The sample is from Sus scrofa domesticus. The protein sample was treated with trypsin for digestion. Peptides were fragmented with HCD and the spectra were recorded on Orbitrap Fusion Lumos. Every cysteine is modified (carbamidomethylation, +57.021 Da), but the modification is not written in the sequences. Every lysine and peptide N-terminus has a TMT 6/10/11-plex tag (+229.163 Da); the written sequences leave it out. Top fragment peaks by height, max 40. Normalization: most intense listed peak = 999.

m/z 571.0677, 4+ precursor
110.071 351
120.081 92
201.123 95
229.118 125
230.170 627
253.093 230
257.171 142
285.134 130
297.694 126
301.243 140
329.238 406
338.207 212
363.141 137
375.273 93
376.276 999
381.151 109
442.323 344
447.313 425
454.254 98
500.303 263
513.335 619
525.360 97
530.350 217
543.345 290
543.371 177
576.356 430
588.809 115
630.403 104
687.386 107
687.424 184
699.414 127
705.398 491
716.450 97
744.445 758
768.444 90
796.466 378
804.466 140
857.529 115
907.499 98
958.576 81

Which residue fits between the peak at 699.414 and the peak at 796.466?
Gap: 97.052 | Match: proline (P) | Residue mass: 97.053

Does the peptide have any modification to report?
No, none.

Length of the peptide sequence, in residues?
Number of residues: 16.

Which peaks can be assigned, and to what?
y1 +K	376.276
y2 +H	513.335
y2++	257.171
y3 +W	699.414
y4 +P	796.466
y7++ +HDQ	588.809
b1 +V	329.238
b2 +I	442.323
b3 +T	543.371
b4 +S	630.403
b5 +G	687.424
b6 +G	744.445
b7 +I	857.529
b8 +T	958.576
y5-NH3	907.499
y5-NH3++	454.254
b3-H2O	525.360
a1	301.243
a6	716.450
internal-HD	253.093
internal-FH	285.134
internal-HDQ	381.151
Imm-H	110.071
Imm-F	120.081
tag ion	230.170

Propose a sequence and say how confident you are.
VITSGGITFHDQPWHK (confidence 0.99)

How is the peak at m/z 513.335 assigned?
m/z 513.335 is y2: the last 2 residues (HK), charge 1+.

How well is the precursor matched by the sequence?
The error is -0.2 ppm relative to the theoretical m/z of 571.0678.

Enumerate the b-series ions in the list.
b1, b2, b3, b4, b5, b6, b7 and b8.